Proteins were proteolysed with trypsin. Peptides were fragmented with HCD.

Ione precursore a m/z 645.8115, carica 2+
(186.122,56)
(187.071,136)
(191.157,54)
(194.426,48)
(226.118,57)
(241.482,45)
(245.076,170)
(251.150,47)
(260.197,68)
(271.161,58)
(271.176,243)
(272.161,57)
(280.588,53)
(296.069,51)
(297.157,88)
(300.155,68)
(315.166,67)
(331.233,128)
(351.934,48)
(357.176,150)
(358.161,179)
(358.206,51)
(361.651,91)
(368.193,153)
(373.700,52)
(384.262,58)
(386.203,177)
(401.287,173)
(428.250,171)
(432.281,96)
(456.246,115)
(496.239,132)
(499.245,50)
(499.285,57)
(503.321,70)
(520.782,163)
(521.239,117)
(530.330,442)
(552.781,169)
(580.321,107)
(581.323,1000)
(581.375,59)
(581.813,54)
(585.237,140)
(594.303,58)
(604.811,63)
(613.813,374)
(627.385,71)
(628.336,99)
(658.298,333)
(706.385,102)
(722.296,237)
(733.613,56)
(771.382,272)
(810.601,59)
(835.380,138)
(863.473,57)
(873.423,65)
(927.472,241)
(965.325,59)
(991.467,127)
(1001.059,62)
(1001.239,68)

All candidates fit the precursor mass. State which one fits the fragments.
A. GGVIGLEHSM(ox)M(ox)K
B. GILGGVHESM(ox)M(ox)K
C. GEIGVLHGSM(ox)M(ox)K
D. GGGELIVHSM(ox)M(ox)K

Option C: GEIGVLHGSM(ox)M(ox)K. Series b and y, matched ions: 1 for A, 1 for B, 13 for C and 1 for D.

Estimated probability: 0.99
What each peak is: 187.071 -> b2, 272.161 -> a3, 300.155 -> b3, 357.176 -> b4, 361.651 -> y6^2, 428.250 -> a5, 456.246 -> b5, 496.239 -> y9^2, 499.245 -> b10^2, 520.782 -> y10-CH4SO^2, 521.239 -> y5-CH4SO, 552.781 -> y10^2, 585.237 -> y5, 613.813 -> precursor-CH4SO^2, 658.298 -> y6-CH4SO, 706.385 -> b7, 722.296 -> y6, 771.382 -> y7-CH4SO, 835.380 -> y7, 927.472 -> y9-CH4SO, 991.467 -> y9